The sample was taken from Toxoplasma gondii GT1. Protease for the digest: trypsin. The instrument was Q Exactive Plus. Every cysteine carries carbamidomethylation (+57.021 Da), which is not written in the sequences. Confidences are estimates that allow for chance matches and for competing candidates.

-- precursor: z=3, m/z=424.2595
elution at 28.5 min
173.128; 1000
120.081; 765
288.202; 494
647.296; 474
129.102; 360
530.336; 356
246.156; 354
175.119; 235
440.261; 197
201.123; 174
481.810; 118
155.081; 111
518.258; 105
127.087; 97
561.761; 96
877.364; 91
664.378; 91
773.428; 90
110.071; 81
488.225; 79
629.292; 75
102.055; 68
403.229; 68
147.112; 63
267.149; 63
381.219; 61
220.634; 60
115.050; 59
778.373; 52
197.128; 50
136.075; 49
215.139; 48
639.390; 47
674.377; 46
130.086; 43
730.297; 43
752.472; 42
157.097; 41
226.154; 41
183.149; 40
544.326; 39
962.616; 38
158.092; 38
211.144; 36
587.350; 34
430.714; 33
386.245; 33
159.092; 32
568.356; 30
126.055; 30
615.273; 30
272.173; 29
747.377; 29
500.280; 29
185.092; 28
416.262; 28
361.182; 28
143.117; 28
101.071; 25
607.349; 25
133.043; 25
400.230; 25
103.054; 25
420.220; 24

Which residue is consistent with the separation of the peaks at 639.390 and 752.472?
Taking the difference yields 113.082, in agreement with leucine or isoleucine (L/I), residue mass 113.084.

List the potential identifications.
GGPPPLLAKPAPR (99%)

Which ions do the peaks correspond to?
{"530.336": "y10(2+)", "175.119": "y1", "440.261": "y4", "481.810": "y9(2+)", "220.634": "y4(2+)", "115.050": "b2", "639.390": "y6", "752.472": "y7", "962.616": "y9", "158.092": "y1-NH3", "386.245": "y11(3+)", "568.356": "y5", "272.173": "y2", "416.262": "b9(2+)"}